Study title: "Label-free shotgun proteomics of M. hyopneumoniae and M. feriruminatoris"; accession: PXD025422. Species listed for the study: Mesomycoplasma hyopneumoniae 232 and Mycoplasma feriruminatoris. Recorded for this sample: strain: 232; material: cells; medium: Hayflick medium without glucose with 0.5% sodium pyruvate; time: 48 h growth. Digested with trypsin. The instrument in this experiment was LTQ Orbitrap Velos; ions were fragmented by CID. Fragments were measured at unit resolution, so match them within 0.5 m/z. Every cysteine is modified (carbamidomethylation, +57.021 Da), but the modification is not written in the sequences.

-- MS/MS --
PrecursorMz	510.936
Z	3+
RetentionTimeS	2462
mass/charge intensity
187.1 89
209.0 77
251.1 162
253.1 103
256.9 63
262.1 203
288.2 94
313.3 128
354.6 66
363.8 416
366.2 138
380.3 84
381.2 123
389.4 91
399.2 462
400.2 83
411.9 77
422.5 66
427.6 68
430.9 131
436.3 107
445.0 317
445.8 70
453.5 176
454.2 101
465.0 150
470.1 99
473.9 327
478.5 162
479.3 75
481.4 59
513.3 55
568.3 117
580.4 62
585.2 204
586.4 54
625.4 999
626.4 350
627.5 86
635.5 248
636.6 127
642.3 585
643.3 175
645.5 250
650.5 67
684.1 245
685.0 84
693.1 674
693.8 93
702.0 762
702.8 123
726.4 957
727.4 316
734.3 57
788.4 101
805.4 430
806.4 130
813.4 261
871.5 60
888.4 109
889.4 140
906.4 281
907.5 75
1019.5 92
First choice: KLNNDGYTLIHDK, probability 99%
Chemical formula: C67H107N19O22 | Calculated monoisotopic mass: 1529.7838 Da | Explained intensity: 72% | Backbone bonds with an ion: 10 of 12 | Source protein: Uncharacterized protein (mhp493, Q600G2) | Organism: Mesomycoplasma hyopneumoniae
What each peak is: [(262.1, "y2"), (399.2, "y3"), (256.9, "y4 2+"), (625.4, "y5"), (726.4, "y6"), (363.8, "y6 2+"), (889.4, "y7"), (473.9, "y8 2+"), (645.5, "y11 2+"), (702.0, "y12 2+"), (585.2, "b5"), (642.3, "b6"), (805.4, "b7"), (906.4, "b8"), (454.2, "b8 2+"), (1019.5, "b9"), (635.5, "b11 2+"), (693.1, "b12 2+"), (871.5, "y7-H2O"), (436.3, "y7-H2O 2+"), (568.3, "b5-NH3"), (788.4, "b7-NH3"), (888.4, "b8-H2O"), (445.0, "y7 2+ or b8-H2O 2+"), (400.2, "y3 iso1"), (586.4, "b5 iso1"), (626.4, "y5 iso1"), (643.3, "b6 iso1"), (727.4, "y6 iso1"), (806.4, "b7 iso1"), (907.5, "b8 iso1")]